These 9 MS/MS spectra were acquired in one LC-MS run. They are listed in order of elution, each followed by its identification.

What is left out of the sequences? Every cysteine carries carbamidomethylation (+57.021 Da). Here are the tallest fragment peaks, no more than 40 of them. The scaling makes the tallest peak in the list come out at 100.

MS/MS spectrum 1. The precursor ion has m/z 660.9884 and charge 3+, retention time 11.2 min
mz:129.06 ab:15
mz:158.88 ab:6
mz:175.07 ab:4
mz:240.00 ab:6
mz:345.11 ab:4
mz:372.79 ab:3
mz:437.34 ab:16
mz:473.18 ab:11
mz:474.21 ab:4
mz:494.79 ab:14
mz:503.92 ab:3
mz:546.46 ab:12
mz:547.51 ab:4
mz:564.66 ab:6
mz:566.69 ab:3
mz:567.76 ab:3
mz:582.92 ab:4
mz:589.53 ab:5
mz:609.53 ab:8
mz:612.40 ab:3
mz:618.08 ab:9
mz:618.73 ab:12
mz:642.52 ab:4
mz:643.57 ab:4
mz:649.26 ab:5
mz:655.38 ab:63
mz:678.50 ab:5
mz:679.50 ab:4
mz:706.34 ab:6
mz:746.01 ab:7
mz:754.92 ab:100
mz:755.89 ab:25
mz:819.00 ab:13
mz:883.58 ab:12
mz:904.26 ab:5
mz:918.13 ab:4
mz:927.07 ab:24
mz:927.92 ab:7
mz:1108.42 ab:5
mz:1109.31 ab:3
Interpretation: KSEKPGHGGDDEQTPSRR
P(correct): 99%
Not ruled out: nothing close
Monoisotopic mass: 1979.9409 Da; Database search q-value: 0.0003; Measured neutral mass: 1979.943 Da
Annotation:
- 175.07: y(1)
- 372.79: y(6)++
- 437.34: y(7)++
- 494.79: y(8)++
- 609.53: y(11)++
- 706.34: y(13)++
- 754.92: y(14)++
- 819.00: y(15)++
- 883.58: y(16)++
- 589.53: y(16)+++
- 927.07: y(17)++
- 345.11: b(3)
- 473.18: b(4)
- 1108.42: b(11)
- 904.26: b(17)++
- 746.01: y(14)-H2O++
- 546.46: y(15)+++ or b(11)-NH3++
- 655.38: prec-H2O+++
- 474.21: b(4) 13C
- 1109.31: b(11) 13C

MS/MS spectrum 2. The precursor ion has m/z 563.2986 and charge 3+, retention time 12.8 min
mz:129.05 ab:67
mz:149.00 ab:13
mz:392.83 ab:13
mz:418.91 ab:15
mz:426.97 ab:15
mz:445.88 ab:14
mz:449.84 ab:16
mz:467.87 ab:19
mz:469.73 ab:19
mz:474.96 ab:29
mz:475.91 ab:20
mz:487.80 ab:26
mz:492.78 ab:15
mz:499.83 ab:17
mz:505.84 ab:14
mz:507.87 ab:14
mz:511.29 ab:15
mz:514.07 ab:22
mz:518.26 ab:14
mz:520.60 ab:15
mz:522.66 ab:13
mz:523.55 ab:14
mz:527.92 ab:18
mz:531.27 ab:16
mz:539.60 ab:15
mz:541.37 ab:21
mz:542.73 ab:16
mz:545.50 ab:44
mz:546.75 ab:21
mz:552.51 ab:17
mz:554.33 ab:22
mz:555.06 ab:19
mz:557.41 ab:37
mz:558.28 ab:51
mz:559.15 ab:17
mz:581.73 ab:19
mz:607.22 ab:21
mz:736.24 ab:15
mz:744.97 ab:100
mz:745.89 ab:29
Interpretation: AKGDRVPQTQGGSSATK
P(correct): 90%
Not ruled out: nothing close
Monoisotopic mass: 1686.8649 Da; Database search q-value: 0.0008; Taxon: Exaiptasia diaphana; Measured neutral mass: 1686.874 Da
Annotation:
- 607.22: y(7)
- 418.91: y(9)++
- 531.27: y(11)++
- 744.97: y(15)++
- 426.97: b(8)++
- 541.37: b(10)++
- 511.29: b(5)-NH3
- 129.05: b(3)++ or y(1)-H2O
- 557.41: prec-H2O+++

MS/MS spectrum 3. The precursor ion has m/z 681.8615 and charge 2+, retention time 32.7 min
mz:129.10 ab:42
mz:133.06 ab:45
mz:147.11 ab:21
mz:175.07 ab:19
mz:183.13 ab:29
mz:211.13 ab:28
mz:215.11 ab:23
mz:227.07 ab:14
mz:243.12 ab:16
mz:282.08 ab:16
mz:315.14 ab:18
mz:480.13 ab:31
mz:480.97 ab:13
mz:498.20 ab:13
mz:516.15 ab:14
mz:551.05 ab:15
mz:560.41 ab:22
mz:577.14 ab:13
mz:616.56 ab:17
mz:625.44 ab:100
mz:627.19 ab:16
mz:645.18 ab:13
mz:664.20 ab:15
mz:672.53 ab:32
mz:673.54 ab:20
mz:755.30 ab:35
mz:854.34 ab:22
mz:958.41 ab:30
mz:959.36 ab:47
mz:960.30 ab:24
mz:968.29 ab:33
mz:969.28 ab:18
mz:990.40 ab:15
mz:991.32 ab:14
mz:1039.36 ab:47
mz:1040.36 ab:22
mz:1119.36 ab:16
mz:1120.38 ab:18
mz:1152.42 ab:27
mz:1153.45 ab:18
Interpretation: IPLANVQEAHDR
P(correct): 99%
Not ruled out: nothing close
Monoisotopic mass: 1361.7052 Da; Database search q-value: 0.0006; Taxon: Exaiptasia diaphana; Measured neutral mass: 1361.708 Da
Annotation:
- 175.07: y(1)
- 498.20: y(4)
- 627.19: y(5)
- 755.30: y(6)
- 854.34: y(7)
- 968.29: y(8)
- 1039.36: y(9)
- 1152.42: y(10)
- 625.44: y(11)++
- 211.13: b(2)
- 480.13: y(4)-H2O
- 183.13: a(2)
- 672.53: prec-H2O++
- 480.97: y(4)-H2O 13C
- 969.28: y(8) 13C
- 1040.36: y(9) 13C
- 1153.45: y(10) 13C

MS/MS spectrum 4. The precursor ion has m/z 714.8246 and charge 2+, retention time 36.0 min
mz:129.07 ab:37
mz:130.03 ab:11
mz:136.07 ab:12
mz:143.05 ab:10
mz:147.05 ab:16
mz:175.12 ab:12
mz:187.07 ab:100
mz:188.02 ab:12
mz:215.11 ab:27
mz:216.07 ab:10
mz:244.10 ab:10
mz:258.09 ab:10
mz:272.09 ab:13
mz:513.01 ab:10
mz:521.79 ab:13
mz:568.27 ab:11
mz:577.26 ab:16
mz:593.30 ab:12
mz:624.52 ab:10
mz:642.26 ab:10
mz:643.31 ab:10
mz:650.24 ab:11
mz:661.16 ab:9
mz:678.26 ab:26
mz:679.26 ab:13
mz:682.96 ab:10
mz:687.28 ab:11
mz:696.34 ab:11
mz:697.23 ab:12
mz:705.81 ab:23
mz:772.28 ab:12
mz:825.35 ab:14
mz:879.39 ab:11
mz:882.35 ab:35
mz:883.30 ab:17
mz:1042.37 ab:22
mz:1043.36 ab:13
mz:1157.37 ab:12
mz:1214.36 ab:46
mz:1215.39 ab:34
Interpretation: TLGDCGFTNQTSK
P(correct): 99%
Not ruled out: nothing close
Monoisotopic mass: 1427.6351 Da; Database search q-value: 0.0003; Measured neutral mass: 1427.635 Da
Annotation:
- 147.05: y(1)
- 577.26: y(5)
- 678.26: y(6)
- 825.35: y(7)
- 882.35: y(8)
- 1042.37: y(9)
- 521.79: y(9)++
- 1157.37: y(10)
- 1214.36: y(11)
- 215.11: b(2)
- 272.09: b(3)
- 129.07: y(1)-H2O
- 661.16: y(6)-NH3
- 187.07: a(2)
- 244.10: a(3)
- 705.81: prec-H2O++
- 679.26: y(6) 13C
- 883.30: y(8) 13C
- 1043.36: y(9) 13C
- 1215.39: y(11) 13C

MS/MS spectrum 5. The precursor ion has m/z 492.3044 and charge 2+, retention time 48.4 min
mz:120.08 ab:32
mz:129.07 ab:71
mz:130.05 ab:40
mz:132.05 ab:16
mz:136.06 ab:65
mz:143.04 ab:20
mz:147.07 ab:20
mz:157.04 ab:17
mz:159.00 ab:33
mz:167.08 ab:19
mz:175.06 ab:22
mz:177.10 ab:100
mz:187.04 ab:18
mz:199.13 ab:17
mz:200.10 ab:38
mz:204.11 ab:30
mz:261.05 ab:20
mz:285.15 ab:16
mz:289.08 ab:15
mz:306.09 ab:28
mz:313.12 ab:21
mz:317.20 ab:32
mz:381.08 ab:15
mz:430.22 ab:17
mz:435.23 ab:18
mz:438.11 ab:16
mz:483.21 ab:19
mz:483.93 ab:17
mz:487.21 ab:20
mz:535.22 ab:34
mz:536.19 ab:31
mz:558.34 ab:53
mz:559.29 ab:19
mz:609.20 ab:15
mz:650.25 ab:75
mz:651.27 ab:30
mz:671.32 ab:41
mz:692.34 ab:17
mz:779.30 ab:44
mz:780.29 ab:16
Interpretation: GAALIAAVAAR
P(correct): 99%
Not ruled out: nothing close
Monoisotopic mass: 982.5924 Da; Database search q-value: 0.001; Measured neutral mass: 982.594 Da
Annotation:
- 175.06: y(1)
- 317.20: y(3)
- 487.21: y(5)
- 558.34: y(6)
- 671.32: y(7)
- 129.07: b(2)
- 200.10: b(3)
- 313.12: b(4)
- 157.04: y(1)-H2O
- 285.15: a(4)
- 483.21: prec-H2O++
- 559.29: y(6) 13C

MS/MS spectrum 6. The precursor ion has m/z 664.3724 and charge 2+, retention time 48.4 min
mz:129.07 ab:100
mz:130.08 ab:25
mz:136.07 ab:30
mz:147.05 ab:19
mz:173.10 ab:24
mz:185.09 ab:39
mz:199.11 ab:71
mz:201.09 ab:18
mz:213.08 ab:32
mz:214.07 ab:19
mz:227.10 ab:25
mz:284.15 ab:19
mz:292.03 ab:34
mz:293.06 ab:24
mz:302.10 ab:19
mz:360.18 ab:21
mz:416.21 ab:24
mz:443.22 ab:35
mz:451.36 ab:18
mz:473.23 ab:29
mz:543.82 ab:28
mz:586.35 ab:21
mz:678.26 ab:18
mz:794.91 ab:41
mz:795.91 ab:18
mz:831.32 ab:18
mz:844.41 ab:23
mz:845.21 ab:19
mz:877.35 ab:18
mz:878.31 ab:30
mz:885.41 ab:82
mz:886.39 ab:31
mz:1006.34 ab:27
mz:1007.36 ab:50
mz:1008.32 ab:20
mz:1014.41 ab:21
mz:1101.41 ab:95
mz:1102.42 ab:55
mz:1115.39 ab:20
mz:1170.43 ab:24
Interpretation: LISEGNQILQGR
P(correct): 99%
Not ruled out: nothing close
Monoisotopic mass: 1326.7256 Da; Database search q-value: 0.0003; Taxon: Exaiptasia diaphana; Measured neutral mass: 1326.730 Da
Annotation:
- 360.18: y(3)
- 473.23: y(4)
- 586.35: y(5)
- 885.41: y(8)
- 1014.41: y(9)
- 1101.41: y(10)
- 227.10: b(2)
- 443.22: b(4)
- 199.11: a(2)
- 886.39: y(8) 13C
- 1102.42: y(10) 13C

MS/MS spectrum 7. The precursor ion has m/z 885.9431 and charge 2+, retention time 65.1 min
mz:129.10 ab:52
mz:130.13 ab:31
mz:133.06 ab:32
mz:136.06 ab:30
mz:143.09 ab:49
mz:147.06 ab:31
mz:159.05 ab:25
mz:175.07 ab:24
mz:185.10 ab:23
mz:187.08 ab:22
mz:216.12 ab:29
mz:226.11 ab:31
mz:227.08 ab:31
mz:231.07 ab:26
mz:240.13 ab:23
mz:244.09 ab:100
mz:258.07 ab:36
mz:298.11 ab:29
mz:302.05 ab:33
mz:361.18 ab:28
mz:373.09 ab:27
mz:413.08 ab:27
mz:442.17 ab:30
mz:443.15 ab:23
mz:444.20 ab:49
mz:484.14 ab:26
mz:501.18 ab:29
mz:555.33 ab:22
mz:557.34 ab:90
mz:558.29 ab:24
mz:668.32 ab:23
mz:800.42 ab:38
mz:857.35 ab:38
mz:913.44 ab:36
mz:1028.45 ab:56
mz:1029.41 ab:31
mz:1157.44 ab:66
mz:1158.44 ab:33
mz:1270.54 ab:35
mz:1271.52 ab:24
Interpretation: DQEGALEDINEPVTIK
P(correct): 99%
Not ruled out: nothing close
Monoisotopic mass: 1769.8683 Da; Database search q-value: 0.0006; Taxon: Exaiptasia diaphana; Measured neutral mass: 1769.872 Da
Annotation:
- 147.06: y(1)
- 361.18: y(3)
- 557.34: y(5)
- 800.42: y(7)
- 913.44: y(8)
- 1028.45: y(9)
- 1157.44: y(10)
- 1270.54: y(11)
- 244.09: b(2)
- 373.09: b(3)
- 501.18: b(5)
- 129.10: y(1)-H2O
- 442.17: y(4)-H2O
- 668.32: y(6)-H2O
- 226.11: b(2)-H2O
- 227.08: b(2)-NH3
- 413.08: b(4)-NH3
- 484.14: b(5)-NH3
- 216.12: a(2)
- 558.29: y(5) 13C
- 1029.41: y(9) 13C
- 1158.44: y(10) 13C
- 1271.52: y(11) 13C

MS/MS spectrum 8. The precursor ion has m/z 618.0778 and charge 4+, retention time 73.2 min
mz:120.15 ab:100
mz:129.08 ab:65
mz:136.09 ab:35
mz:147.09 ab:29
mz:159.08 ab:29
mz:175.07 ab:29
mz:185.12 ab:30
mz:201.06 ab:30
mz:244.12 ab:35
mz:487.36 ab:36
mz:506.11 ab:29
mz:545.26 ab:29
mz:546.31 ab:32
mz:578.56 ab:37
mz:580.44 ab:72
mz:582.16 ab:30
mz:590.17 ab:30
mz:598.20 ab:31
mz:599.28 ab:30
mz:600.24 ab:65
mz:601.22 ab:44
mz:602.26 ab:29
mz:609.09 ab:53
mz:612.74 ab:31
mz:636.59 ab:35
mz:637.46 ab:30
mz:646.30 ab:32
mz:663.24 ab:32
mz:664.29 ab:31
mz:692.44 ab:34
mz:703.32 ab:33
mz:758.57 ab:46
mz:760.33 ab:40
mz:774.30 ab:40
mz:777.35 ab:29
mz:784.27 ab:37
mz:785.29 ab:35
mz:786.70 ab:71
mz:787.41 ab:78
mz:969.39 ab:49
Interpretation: ALQGEVADLGDQLGEGGKSVVELGK
P(correct): 99%
Not ruled out: nothing close
Monoisotopic mass: 2468.2758 Da; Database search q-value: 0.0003; Measured neutral mass: 2468.282 Da
Annotation:
- 147.09: y(1)
- 159.08: y(3)++
- 545.26: y(5)
- 580.44: y(12)++
- 758.57: y(15)++
- 506.11: y(15)+++
- 787.41: y(16)++
- 185.12: b(2)
- 598.20: b(6)
- 784.27: b(8)
- 777.35: b(16)++
- 129.08: y(1)-H2O
- 590.17: b(12)-H2O++

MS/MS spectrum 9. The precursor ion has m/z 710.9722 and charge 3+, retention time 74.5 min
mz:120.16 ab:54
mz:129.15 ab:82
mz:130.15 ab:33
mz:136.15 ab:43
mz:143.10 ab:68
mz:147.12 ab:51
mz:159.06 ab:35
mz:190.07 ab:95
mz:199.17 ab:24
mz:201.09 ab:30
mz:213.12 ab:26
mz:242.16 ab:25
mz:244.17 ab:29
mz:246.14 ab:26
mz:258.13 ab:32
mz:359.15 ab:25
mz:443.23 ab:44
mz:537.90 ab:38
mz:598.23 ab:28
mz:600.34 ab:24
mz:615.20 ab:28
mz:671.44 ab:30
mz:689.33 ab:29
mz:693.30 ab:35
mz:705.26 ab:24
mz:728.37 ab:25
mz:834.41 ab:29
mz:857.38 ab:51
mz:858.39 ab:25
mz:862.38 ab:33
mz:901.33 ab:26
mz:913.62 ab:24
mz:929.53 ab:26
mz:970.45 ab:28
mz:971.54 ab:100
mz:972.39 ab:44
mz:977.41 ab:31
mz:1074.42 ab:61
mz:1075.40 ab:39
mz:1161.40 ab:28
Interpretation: [Acetyl]-M[Oxidation]DCCGCKSPDDFLQLVK
P(correct): 99%
Not ruled out: nothing close
Monoisotopic mass: 2129.8890 Da; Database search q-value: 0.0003; Taxon: Exaiptasia diaphana; Measured neutral mass: 2129.895 Da
Annotation:
- 147.12: y(1)
- 246.14: y(2)
- 359.15: y(3)
- 244.17: y(4)++
- 600.34: y(5)
- 862.38: y(7)
- 977.41: y(8)
- 1074.42: y(9)
- 537.90: y(9)++
- 1161.40: y(10)
- 913.62: y(15)++
- 971.54: y(16)++
- 190.07: b(1)
- 705.26: prec-H2O+++
- 120.16: Imm-F
- 1075.40: y(9) 13C

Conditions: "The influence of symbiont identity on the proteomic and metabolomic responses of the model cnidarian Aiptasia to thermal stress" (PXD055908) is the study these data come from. The biological material was derived from Exaiptasia diaphana. Digestion of the proteins employed trypsin. Peptides were fragmented with HCD and the spectra were recorded on Orbitrap Fusion Lumos. Fragment tolerance: 0.5 m/z.